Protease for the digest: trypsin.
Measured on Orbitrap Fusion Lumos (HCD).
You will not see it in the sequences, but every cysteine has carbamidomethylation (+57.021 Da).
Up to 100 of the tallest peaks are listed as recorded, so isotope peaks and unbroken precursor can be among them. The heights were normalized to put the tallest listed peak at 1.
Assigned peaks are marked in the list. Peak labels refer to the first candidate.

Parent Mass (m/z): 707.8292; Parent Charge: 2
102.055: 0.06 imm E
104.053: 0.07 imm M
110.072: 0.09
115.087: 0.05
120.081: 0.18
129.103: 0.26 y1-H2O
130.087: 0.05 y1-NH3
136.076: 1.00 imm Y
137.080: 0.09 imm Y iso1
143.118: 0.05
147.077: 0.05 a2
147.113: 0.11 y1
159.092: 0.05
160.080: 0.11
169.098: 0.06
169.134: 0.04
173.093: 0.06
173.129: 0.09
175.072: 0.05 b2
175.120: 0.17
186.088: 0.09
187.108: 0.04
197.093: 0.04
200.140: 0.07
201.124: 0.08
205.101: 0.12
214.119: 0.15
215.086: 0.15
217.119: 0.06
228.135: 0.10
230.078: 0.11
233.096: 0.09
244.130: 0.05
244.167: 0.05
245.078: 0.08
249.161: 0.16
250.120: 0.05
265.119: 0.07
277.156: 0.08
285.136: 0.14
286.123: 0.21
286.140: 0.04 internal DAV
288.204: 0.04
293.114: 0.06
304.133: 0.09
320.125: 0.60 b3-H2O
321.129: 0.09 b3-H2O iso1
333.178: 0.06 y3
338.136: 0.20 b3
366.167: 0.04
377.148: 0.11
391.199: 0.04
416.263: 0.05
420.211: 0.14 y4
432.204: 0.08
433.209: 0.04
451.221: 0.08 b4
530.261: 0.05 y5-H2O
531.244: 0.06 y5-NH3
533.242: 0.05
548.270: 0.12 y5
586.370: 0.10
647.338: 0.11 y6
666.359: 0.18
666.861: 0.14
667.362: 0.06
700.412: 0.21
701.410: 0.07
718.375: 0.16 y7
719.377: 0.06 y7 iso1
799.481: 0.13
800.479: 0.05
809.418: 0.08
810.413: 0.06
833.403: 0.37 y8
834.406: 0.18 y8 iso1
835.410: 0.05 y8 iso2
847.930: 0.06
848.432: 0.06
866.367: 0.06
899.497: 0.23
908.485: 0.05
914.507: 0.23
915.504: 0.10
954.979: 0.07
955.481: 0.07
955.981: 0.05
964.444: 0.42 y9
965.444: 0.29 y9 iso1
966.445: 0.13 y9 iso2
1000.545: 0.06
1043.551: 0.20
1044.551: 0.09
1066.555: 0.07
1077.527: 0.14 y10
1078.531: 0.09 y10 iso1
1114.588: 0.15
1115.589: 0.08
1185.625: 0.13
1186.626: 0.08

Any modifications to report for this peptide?
No.

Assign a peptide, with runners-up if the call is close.
* SSYLMDAVQSGEK, very strong, 99%

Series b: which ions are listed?
b2, b3 and b4.

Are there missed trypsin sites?
Missed cleavages: none.